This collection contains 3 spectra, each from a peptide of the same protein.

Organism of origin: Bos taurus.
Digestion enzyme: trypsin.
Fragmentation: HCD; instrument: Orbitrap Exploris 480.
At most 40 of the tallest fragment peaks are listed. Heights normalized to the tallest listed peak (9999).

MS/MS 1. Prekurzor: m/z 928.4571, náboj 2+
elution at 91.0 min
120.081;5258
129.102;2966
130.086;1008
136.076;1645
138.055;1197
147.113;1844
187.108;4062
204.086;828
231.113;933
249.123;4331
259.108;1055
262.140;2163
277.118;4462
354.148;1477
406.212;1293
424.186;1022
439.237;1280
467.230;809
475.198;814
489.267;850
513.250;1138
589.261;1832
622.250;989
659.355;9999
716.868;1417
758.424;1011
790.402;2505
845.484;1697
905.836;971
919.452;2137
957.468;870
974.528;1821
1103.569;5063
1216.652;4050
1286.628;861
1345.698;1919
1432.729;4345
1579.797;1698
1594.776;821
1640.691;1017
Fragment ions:
  120.08 Imm-F
  1103.57 y9
  277.12 b2
  1432.73 y12
  249.12 a2
  1216.65 y10
  129.10 y1-H2O
  790.40 y13^2
  262.14 y2
  919.45 parent-H2O^2
  1345.70 y11
  147.11 y1
  974.53 y8
  1579.80 y13
  845.48 y7
  716.87 y12^2
  259.11 b2-H2O
  424.19 b3
  130.09 y1-NH3
  622.25 b5-H2O
  489.27 y4
  1594.78 b13
Peptide: EFFSEIEETRVNIDK
Match confidence: confident, 99%
Other contenders: n/a

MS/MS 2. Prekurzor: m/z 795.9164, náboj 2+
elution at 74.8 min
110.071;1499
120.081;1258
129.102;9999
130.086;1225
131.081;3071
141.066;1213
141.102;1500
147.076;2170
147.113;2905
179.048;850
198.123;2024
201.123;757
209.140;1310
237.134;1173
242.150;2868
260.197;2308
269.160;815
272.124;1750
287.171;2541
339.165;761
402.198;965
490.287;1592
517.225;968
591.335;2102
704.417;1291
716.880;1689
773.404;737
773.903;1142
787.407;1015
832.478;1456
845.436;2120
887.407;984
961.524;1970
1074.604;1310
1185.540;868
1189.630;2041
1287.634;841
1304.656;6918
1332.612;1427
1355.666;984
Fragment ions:
  129.10 y1-H2O
  1304.66 y11
  131.08 a1
  147.11 y1
  242.15 internal QL
  287.17 b2
  260.20 y2
  591.34 y5
  1189.63 y10
  961.52 y8
  716.88 y12^2
  490.29 y4
  832.48 y7
  1074.60 y9
  704.42 y6
  130.09 y1-NH3
  787.41 parent-NH3^2
  887.41 b7
  517.23 b4
  402.20 b3
  1287.63 y11-NH3
  269.16 b2-H2O
Peptide: [+57.0215]-TKDDLEQLTTEIK
Match confidence: fairly confident, 85%
Other contenders: n/a

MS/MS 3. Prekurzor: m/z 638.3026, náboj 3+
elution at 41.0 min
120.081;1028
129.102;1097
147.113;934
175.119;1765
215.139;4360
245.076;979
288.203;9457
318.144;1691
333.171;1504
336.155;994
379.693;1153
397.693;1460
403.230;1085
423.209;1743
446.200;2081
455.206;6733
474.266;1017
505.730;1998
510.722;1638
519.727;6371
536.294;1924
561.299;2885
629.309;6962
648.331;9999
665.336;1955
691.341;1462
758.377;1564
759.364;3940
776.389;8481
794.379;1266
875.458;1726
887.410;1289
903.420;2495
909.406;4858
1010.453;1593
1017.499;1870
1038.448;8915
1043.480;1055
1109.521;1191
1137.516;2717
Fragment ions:
  648.33 y6
  288.20 y2
  1038.45 b8
  776.39 y7
  455.21 b7^2
  519.73 b8^2
  909.41 b7
  759.36 y7-NH3
  561.30 y5
  1137.52 b9
  446.20 b7-H2O^2
  665.34 b5
  536.29 b4
  175.12 y1
  423.21 b3
  875.46 y8
  510.72 b8-H2O^2
  1010.45 a8
  758.38 y7-H2O
  333.17 b5^2
  397.69 b6^2
  794.38 b6
  1109.52 a9
  379.69 y7-H2O^2
  403.23 y3
  474.27 y4
  245.08 internal ED
Peptide: ERHIEEDEVQSSADLR
Match confidence: confident, 98%
Other contenders: n/a

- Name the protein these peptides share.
  Syntaxin-3 (STX3, A0AAA9TUV7).

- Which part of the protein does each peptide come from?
  EFFSEIEETRVNIDK (34-48), TKDDLEQLTTEIK (73-85), ERHIEEDEVQSSADLR (99-114).

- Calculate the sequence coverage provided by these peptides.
  14% coverage, from 44 of 304 residues.